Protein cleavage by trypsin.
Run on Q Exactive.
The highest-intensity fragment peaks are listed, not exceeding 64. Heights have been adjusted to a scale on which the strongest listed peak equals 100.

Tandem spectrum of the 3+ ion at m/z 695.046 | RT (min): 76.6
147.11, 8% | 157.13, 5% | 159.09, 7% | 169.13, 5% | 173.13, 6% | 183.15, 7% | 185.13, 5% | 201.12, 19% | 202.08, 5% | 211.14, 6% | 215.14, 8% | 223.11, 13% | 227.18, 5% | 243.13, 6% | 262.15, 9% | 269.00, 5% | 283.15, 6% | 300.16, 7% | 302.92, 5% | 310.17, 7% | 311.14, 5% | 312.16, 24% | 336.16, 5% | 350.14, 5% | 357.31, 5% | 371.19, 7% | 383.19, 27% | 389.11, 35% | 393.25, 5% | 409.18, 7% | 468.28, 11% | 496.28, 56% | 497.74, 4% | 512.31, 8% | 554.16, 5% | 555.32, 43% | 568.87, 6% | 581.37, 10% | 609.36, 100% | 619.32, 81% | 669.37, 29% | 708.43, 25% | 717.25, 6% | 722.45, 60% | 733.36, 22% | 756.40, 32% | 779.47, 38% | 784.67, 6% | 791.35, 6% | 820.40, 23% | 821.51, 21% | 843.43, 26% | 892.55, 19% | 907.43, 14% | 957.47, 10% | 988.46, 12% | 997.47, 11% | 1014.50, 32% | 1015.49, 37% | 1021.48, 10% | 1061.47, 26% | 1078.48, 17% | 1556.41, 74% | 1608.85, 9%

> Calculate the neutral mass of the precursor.
2082.116 Da, found by subtracting 1.00728 from the m/z and multiplying the difference by 3.

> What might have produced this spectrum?
- IPVDAIIVALGNSSNPLM(+15.99)SR	99%

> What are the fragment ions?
[(609.36, "b6"), (619.32, "y5"), (722.45, "b7"), (496.28, "b5"), (555.32, "y5-CH4SO"), (756.40, "y7-CH4SO"), (1014.50, "y10-CH4SO"), (669.37, "y6-CH4SO"), (383.19, "int PVDA"), (843.43, "y8-CH4SO"), (1061.47, "y10-NH3"), (312.16, "int PVD"), (820.40, "y7"), (733.36, "y6"), (821.51, "b8"), (892.55, "b9"), (907.43, "y8"), (468.28, "a5"), (1021.48, "y9"), (957.47, "y9-CH4SO"), (581.37, "a6"), (262.15, "y2"), (183.15, "a2"), (310.17, "y5^2"), (300.16, "int DAI"), (409.18, "y3"), (211.14, "b2"), (227.18, "int II"), (202.08, "int NS"), (185.13, "int AI"), (157.13, "int AI-CO")]

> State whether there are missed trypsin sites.
Missed sites: 0.

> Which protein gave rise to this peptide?
NADPH-dependent glutamate synthase (sudA, A0A0B7GTF1, Treponema phagedenis), residues 421 to 440.

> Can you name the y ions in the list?
y2, y3, y5, y6, y7, y8 and y9.

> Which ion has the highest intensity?
m/z 609.36 is assigned as b6, that is, the first 6 residues (IPVDAI), charge 1+.